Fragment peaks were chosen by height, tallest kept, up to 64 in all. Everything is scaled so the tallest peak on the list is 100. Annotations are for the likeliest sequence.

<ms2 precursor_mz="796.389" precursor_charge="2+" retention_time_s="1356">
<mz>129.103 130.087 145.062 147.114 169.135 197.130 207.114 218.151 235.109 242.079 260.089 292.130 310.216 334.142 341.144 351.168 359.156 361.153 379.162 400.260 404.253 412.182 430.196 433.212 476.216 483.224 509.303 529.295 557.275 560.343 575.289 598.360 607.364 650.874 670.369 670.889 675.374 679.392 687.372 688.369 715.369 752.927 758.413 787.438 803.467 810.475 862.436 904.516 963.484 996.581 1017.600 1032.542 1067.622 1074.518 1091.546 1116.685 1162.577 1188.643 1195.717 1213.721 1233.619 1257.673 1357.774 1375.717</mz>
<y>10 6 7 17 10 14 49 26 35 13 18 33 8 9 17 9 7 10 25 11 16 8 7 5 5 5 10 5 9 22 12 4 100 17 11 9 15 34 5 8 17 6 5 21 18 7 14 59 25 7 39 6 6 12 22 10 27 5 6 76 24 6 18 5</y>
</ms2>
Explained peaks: y1-H2O = 129.10 | y1-NH3 = 130.09 | a2 = 145.06 | y1 = 147.11 | b3-H2O = 242.08 | b3 = 260.09 | internal FGE = 334.14 | b4-H2O = 341.14 | b4 = 359.16 | y4 = 400.26 | b5-H2O = 412.18 | b5 = 430.20 | b6-H2O = 483.22 | y5 = 529.30 | y7 = 715.37 | y8 = 862.44 | y9 = 963.48 | y10-NH3 = 1074.52 | y10 = 1091.55 | y11 = 1162.58 | y12 = 1233.62
Matches: {"DGSVAAQTFGEEGPVK": 0.99}
Formula: C68H106N18O26
Bond coverage: 10 of 15
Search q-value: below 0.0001
From protein: Iron-sulfur cluster carrier protein (DVU_2109, Q72A88)
Protein's organism: Nitratidesulfovibrio vulgaris
Observed mass: 1590.763 Da
Order not fixed by the main ion series: D1-S3, G10-E11, G13-V15

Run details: The study's record names Nitratidesulfovibrio vulgaris str. Hildenborough and Methanococcus maripaludis S2. Recorded for this sample: material: whole cells; medium: CCMA medium, anaerobic, 37 °C; time: stationary phase. Peptides were generated by digestion with trypsin. Peptides were fragmented with HCD and the spectra were recorded on Orbitrap Exploris 480.